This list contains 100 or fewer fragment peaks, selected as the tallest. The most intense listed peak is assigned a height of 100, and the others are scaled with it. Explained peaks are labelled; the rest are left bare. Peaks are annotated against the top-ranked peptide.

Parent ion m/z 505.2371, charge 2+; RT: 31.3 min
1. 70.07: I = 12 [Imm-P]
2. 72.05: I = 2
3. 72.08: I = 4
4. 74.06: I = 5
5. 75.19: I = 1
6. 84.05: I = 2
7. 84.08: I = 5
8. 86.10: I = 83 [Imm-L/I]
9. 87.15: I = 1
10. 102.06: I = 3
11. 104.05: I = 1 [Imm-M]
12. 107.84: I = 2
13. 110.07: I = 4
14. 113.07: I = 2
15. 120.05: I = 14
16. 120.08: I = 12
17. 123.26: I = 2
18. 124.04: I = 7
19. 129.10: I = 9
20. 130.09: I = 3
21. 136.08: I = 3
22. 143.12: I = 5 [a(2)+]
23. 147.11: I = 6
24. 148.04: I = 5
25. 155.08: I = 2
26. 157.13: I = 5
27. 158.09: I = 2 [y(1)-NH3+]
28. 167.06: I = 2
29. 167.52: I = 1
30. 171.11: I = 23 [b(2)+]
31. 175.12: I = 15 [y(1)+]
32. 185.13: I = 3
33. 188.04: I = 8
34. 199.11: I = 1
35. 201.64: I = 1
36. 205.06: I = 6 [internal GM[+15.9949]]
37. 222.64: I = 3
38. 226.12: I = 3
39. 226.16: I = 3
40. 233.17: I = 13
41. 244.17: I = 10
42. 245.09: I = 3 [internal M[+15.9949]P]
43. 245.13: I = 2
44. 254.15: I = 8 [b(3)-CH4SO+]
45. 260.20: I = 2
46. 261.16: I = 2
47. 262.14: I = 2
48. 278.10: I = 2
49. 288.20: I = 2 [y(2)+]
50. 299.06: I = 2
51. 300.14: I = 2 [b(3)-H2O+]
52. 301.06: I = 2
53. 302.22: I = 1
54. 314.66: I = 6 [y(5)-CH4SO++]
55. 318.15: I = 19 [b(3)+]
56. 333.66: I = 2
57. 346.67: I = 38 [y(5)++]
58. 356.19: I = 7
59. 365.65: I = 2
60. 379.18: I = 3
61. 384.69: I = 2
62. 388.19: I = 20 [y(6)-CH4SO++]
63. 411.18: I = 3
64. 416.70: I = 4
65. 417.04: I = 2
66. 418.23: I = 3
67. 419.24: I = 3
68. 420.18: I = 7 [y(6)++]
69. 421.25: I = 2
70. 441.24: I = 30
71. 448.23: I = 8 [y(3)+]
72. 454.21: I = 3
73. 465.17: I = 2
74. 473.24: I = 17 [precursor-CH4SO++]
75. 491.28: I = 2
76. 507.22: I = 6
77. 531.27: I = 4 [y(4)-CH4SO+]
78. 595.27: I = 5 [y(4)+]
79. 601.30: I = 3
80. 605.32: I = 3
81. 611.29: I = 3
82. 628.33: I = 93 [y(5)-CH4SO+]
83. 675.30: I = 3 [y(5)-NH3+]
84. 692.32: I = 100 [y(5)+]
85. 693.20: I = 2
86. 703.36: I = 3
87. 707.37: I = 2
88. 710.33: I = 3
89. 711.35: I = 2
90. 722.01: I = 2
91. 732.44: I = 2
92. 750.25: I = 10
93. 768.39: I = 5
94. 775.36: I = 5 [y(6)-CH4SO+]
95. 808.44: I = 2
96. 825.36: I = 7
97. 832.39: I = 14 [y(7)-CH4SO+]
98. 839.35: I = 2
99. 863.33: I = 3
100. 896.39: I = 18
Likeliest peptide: LGM[+15.9949]PM[+15.9949]C[+57.0215]LR [0.99]
Modifications: oxidation on M3, oxidation on M5 and carbamidomethylation on C6 | Precursor error: +4.1 ppm | Share of listed intensity explained: 62% | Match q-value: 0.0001 | From protein: Guanine nucleotide-binding protein subunit beta-like protein 1 (GNB1L, Q9BYB4) | Organism: Homo sapiens | Measured neutral mass: 1008.460 Da | Order not shown by the fragments: L1-G2

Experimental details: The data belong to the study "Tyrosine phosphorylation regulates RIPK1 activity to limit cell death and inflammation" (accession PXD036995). Species: Homo sapiens. Sample conditions: strain: HEK293T; material: cells; genotype: overexpression of Flag-tagged human RIPK1; treatment: anti-Flag pull-down of Flag-RIPK1; extract: anti-Flag immunoprecipitate, in-gel tryptic digest. Proteins were proteolysed with trypsin. MS/MS on Orbitrap Fusion, fragmentation by HCD.